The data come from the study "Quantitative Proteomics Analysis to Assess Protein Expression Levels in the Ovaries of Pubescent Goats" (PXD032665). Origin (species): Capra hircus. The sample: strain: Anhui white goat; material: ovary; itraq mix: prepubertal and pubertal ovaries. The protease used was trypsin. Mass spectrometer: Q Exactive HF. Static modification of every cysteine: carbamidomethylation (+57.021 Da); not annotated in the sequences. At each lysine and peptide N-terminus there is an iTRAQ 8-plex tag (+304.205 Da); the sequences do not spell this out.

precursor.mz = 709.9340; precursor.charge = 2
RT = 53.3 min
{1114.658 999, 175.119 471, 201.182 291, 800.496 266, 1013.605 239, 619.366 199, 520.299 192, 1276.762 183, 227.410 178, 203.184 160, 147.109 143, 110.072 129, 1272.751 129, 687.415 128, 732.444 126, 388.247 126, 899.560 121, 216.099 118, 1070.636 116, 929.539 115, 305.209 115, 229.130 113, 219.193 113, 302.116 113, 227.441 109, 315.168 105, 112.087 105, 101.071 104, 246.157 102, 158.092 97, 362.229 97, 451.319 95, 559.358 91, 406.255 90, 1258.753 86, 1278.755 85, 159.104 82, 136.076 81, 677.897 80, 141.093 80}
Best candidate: TNVIQSLLAR
Probability correct: 99%
Alternative assignments: nothing close
Mods: only the fixed ones
Explained intensity: 42%
Protein match: Phosphatidylinositol-3-phosphatase SAC1 (SACM1L, A0A452F592)
Residues: 396-405
Assigned peaks:
175.12: y1
800.50: y7
1013.61: y9
619.37: b3
520.30: b2
687.42: y6
732.44: b4
899.56: y8
929.54: b6-H2O
305.21: intact tag
229.13: y2-NH3
112.09: imm. R-NH3
101.07: imm. Q
246.16: y2
158.09: y1-NH3
559.36: y5
406.26: b1